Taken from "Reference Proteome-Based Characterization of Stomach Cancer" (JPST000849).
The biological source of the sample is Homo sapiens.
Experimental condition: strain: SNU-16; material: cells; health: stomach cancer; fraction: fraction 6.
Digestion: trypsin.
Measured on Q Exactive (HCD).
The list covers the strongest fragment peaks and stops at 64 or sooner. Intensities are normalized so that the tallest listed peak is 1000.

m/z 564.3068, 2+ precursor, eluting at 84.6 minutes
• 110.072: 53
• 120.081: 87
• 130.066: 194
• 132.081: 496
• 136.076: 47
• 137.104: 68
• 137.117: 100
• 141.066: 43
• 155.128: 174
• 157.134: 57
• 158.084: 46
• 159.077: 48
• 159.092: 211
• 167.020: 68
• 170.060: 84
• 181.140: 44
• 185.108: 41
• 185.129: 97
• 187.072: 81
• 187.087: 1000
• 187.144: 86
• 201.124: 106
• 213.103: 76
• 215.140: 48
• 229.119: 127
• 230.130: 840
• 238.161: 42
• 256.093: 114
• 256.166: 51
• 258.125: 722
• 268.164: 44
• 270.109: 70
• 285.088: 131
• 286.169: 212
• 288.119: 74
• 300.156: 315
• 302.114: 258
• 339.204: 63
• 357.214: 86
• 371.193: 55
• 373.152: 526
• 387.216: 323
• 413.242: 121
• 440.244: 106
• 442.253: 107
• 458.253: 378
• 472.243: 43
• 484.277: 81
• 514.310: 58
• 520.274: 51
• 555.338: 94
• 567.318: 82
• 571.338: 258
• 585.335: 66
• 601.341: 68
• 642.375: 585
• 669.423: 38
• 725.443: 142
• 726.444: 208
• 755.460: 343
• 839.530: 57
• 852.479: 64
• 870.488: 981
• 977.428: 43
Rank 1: AWDIAIATMK[Label:13C(6)15N(2)] (firm)
PTMs: a heavy SILAC label on K10
Chemical formula: C45[13C]6H82N10[15N]2O14S
Calculated mass: 1126.5936 Da
Explained intensity: 62%
Backbone bonds with an ion: 8 of 9
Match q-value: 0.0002
Protein match: Peptidyl-prolyl cis-trans isomerase FKBP4 (FKBP4, Q02790)
Position in protein: 89-98
Measured neutral mass: 1126.599 Da
Fragment annotation:
- y8, 870.488
- a2, 230.130
- b2, 258.125
- y6, 642.375
- b3, 373.152
- y4, 458.253
- y7, 755.460
- y3, 387.216
- internal DIA, 300.156
- y5, 571.338
- internal WD, 302.114
- y2, 286.169
- imm W, 159.092
- y1, 155.128
- internal DI, 229.119
- internal DIAI, 413.242
- internal DI-CO, 201.124
- y4-H2O, 440.244
- y1-H2O, 137.117
- internal IA, 185.129
- internal AIAT, 357.214
- y8-H2O, 852.479
- internal IA-CO, 157.134
- y9-NH3++, 520.274
- internal AIA, 256.166